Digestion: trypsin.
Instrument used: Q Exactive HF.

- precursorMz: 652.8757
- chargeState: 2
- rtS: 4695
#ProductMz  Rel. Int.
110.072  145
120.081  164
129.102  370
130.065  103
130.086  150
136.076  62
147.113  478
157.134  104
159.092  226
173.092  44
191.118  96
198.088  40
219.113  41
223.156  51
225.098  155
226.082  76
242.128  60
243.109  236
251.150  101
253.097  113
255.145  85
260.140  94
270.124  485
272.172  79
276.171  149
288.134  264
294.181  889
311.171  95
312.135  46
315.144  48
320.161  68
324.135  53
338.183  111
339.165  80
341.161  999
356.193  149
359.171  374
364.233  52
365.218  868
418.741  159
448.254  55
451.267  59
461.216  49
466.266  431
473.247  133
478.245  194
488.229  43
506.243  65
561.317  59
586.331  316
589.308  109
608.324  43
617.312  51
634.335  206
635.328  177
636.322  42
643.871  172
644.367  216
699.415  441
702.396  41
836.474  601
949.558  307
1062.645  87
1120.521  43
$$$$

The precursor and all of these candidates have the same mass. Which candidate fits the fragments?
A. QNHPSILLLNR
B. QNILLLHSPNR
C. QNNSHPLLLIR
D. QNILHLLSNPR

Option D: QNILHLLSNPR. Count the b and y ions that match: 3 for A, 7 for B, 2 for C and 10 for D.

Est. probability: 0.99
Fragment annotation: y7+ (836.47) | y6+ (699.42) | y5+ (586.33) | y8+ (949.56) | b2+ (243.11) | precursor-NH3++ (644.37) | precursor-H2O++ (643.87) | y7++ (418.74) | b2-H2O+ (225.10) | b3+ (356.19) | imm(H) (110.07) | y4+ (473.25) | b3-H2O+ (338.18) | b5-NH3+ (589.31) | y9+ (1062.65) | y2-NH3+ (255.15) | b3-NH3+ (339.17) | y2+ (272.17) | b2-NH3+ (226.08) | b4-H2O+ (451.27) | internal ILH (364.23) | b6-NH3+ (702.40)